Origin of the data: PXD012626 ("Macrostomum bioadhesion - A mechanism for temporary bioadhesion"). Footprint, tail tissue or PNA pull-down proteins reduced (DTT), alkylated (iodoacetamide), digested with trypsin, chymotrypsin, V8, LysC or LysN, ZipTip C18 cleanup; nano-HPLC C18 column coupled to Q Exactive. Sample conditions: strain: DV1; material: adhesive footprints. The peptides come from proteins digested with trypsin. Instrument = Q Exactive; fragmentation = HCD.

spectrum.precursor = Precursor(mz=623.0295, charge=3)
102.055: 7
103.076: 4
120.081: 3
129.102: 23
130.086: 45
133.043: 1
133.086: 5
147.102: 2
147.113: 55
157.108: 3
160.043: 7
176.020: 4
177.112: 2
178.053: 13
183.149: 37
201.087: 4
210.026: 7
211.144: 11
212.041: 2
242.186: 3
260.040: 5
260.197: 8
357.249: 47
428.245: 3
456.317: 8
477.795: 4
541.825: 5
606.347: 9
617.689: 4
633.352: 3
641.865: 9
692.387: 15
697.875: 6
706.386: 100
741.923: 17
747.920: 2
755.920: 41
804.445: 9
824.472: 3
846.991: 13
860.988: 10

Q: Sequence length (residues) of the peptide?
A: Number of residues: 16.

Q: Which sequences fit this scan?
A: RSTLRNLLQEAEVPIK, probability 0.99

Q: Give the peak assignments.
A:
147.113 → y(1)
260.197 → y(2)
357.249 → y(3)
456.317 → y(4)
477.795 → b(8)²⁺
541.825 → b(9)²⁺
606.347 → b(10)²⁺
641.865 → b(11)²⁺
706.386 → b(12)²⁺
755.920 → b(13)²⁺
804.445 → b(14)²⁺
860.988 → b(15)²⁺
129.102 → y(1)-H2O
130.086 → y(1)-NH3
242.186 → y(2)-H2O
846.991 → y(15)-H2O²⁺
824.472 → b(7)-NH3
633.352 → b(11)-NH3²⁺
697.875 → b(12)-NH3²⁺
183.149 → internal-PI-CO
201.087 → internal-EA
211.144 → internal-PI
102.055 → imm(E)

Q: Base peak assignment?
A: The identity of the m/z 706.386 peak is b(12)²⁺: the first 12 residues (RSTLRNLLQEAE), charge 2+.

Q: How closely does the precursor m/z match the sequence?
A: The error is -1.1 ppm relative to the theoretical m/z of 623.0302.

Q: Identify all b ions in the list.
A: b8, b9, b10, b11, b12, b13, b14 and b15.

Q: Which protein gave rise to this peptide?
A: VWFD domain-containing protein (A0A1I8IQU4), residues 1579 to 1594 (not unique: other genes encoding it, 2).